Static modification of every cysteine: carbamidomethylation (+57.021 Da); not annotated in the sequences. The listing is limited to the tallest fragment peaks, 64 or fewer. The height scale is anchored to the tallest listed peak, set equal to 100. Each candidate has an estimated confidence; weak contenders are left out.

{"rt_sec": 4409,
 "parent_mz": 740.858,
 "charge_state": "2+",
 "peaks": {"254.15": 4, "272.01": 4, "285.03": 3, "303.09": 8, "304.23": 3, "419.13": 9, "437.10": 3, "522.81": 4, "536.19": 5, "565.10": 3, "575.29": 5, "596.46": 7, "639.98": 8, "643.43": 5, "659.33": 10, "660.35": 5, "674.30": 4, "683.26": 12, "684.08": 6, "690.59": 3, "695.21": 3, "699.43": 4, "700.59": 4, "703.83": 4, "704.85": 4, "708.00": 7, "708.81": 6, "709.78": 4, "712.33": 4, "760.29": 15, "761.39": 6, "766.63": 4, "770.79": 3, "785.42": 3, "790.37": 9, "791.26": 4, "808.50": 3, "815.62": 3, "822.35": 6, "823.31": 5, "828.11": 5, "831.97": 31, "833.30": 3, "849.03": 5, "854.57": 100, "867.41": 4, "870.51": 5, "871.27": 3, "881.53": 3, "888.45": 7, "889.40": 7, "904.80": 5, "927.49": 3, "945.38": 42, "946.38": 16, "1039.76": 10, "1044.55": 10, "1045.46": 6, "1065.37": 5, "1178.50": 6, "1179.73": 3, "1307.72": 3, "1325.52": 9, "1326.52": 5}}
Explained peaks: 272.01 b_3-H2O; 285.03 y_2-H2O; 303.09 y_2; 419.13 b_4-H2O; 437.10 b_4; 522.81 y_10++; 536.19 b_5; 575.29 b_6-H2O; 639.98 y_12++; 659.33 y_6; 660.35 y_6 13C; 683.26 y_13++; 760.29 y_7; 761.39 y_7 13C; 822.35 b_8; 888.45 y_8; 927.49 y_9-H2O; 945.38 y_9; 946.38 y_9 13C; 1044.55 y_10; 1045.46 y_10 13C; 1065.37 b_11; 1178.50 b_12; 1325.52 b_13; 1326.52 b_13 13C
Sequences that fit:
1. DSSFVGKTGGEIFH, 0.99
Modified residues: none | Calculated monoisotopic mass: 1479.6994 Da | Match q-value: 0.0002 | Taxon: Schizosaccharomyces pombe | Observed mass: 1479.701 Da | Residues the ladder does not order: S3-F4, G9-E11

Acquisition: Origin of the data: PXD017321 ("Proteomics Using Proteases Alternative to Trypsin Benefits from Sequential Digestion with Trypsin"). Sample organism: Schizosaccharomyces pombe OY26. Recorded for this sample: strain: oy26; material: whole cell lysate; extract: in-gel digest with AspN. The proteins had been digested by Asp-N. The fragmentation method was CID, and the measurements were made on LTQ Orbitrap Elite. Fragment m/z values are accurate only to about 0.5.